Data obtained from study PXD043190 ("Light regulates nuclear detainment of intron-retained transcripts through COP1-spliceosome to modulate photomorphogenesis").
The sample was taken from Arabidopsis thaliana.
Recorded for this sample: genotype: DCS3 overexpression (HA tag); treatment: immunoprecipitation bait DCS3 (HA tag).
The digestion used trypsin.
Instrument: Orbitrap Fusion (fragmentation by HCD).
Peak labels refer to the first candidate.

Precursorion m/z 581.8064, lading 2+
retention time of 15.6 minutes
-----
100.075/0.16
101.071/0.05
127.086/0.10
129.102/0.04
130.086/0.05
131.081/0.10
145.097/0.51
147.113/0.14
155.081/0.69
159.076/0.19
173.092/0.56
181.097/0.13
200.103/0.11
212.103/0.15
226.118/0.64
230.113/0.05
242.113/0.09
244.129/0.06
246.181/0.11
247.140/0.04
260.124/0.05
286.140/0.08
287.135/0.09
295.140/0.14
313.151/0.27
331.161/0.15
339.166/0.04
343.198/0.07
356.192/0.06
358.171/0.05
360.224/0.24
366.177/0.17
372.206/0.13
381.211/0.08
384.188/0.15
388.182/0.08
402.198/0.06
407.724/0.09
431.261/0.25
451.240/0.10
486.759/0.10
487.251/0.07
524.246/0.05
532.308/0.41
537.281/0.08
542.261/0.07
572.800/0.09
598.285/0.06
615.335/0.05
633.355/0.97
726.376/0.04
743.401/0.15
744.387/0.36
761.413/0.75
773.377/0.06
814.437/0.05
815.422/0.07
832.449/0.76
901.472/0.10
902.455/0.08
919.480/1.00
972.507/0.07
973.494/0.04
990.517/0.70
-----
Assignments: 147.113 y1, 246.181 y2, 360.224 y3, 431.261 y4, 532.308 y5, 633.355 y6, 761.413 y7, 381.211 y7^2, 832.449 y8, 919.480 y9, 990.517 y10, 173.092 b2, 244.129 b3, 331.161 b4, 402.198 b5, 129.102 y1-H2O, 130.086 y1-NH3, 343.198 y3-NH3, 743.401 y7-H2O, 744.387 y7-NH3, 372.206 y7-H2O^2, 814.437 y8-H2O, 815.422 y8-NH3, 407.724 y8-H2O^2, 901.472 y9-H2O, 902.455 y9-NH3, 451.240 y9-H2O^2, 972.507 y10-H2O, 973.494 y10-NH3, 486.759 y10-H2O^2, 487.251 y10-NH3^2, 537.281 y11-H2O^2, 155.081 b2-H2O, 226.118 b3-H2O, 313.151 b4-H2O, 384.188 b5-H2O, 145.097 a2, 572.800 p-H2O^2, 131.081 internal AS-CO, 159.076 internal AS, 200.103 internal AQ, 212.103 internal QT-H2O, 230.113 internal QT, 242.113 internal TAS-H2O, 260.124 internal TAS, 287.135 internal SAQ, 358.171 internal ASAQ, 388.182 internal SAQT, 101.071 immonium Q
First choice: ATASAQTTANVK [99%]
Molecular formula: C47H83N15O19
Calculated mass: 1161.5990 Da
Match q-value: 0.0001
Measured neutral mass: 1161.598 Da
Residues the ladder does not order: A1-T2